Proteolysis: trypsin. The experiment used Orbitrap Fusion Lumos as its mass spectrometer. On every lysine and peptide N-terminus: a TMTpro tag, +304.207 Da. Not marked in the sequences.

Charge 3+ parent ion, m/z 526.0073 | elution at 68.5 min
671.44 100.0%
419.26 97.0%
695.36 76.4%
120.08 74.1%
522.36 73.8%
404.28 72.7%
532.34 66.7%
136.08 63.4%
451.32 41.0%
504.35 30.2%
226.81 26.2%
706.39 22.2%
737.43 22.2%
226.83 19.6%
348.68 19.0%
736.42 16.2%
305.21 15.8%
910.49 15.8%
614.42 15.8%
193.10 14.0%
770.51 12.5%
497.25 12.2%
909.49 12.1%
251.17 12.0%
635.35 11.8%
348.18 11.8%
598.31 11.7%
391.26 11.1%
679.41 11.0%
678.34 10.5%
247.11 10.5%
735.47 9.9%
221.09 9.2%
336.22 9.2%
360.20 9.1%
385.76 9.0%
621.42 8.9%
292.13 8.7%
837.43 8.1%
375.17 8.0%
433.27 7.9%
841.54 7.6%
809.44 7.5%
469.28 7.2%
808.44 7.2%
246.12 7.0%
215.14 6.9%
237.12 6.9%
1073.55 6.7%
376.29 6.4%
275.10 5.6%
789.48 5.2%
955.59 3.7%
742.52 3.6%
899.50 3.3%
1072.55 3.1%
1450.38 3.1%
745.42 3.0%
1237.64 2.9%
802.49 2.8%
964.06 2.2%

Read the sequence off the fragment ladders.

The precursor at m/z 526.0073 with charge 3+ has a neutral mass of 1575.000 Da.

The y series is read from the C-terminus and starts from water plus a proton (19.018):
y1 451.32: +432.30 = K(+304.21)
y2 522.36: +71.04 = A
y3 621.42: +99.06 = V
y4 735.47: +114.05 = N
MH+ exceeds the last y ion by 840.54, corresponding to an unread stretch

b series, N-terminal residue first, counted from a proton (1.007):
b1 404.28: +403.27 = V with the terminal +304.21
b3 614.42: +210.14 = a gap (could be L/I + P, in either order)
b4 671.44: +57.02 = G
b5 770.51: +99.07 = V
b6 841.54: +71.03 = A
b7 955.59: +114.05 = N
MH+ minus water minus the last b ion: 602.41 = an unread stretch

Putting the steps together: V{210.14}GVANVAK. This is not a full sequence.

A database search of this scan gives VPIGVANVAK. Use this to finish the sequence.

- PI: calculated 210.137, observed 210.14
Whole peptide: calculated 1575.001 Da, measured 1575.000.

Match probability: 0.99
Peak identities: b_4 671.44, y_2 522.36, b_1 404.28, y_1 451.32, y_2-18 504.35, intact tag 305.21, b_3 614.42, b_5 770.51, y_4 735.47, y_3 621.42, b_6 841.54, a_1 376.29, y_5-17 789.48, b_7 955.59, a_5 742.52
Probably co-isolated: NIFGYQYTIPTHQGR, 4+, precursor 525.53. Ions: y_3 360.20, y_4 497.25, b_2 532.34, y_5 598.31, b_3 679.41, y_6 695.36, b_4 736.42, y_7 808.44, y_8 909.49, y_9 1072.55